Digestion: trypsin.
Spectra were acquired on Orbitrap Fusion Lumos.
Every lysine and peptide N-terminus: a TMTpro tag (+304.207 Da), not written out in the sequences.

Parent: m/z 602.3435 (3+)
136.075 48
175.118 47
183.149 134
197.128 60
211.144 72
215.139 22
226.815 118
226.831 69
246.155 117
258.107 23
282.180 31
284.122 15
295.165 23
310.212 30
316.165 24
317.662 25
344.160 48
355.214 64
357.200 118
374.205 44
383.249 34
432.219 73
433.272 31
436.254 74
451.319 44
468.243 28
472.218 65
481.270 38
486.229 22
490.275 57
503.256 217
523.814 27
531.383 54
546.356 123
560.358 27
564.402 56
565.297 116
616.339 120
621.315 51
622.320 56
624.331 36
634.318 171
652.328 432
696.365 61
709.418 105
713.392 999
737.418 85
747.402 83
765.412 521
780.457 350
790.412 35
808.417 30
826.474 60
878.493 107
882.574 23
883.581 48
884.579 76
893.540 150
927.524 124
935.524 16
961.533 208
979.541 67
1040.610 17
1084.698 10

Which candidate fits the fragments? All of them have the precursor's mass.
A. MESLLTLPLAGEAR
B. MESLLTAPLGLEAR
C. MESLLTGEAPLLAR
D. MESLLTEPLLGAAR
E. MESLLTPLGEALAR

Final answer: A, MESLLTLPLAGEAR. Per candidate, the matched b and y ions number 16 for A, 11 for B, 11 for C, 11 for D and 12 for E.

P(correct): 0.99
Ion assignments: 175.12: y1+, 183.15: int. LP-CO, 197.13: int. LT-H2O, 211.14: int. LP, 215.14: int. LT, 246.16: y2+, 258.11: int. AGE, 282.18: int. PLA, 357.20: y7++, 432.22: y4+, 436.25: b1+, 468.24: int. PLAGE, 486.23: y5-NH3+, 503.26: y5+, 565.30: b2+, 616.34: y6+, 624.33: a3+, 634.32: b3-H2O+, 652.33: b3+, 696.37: y7-NH3+, 713.39: y7+, 737.42: a4+, 747.40: b4-H2O+, 765.41: b4+, 826.47: y8+, 878.49: b5+, 927.52: y9+, 961.53: b6-H2O+, 979.54: b6+, 1040.61: y10+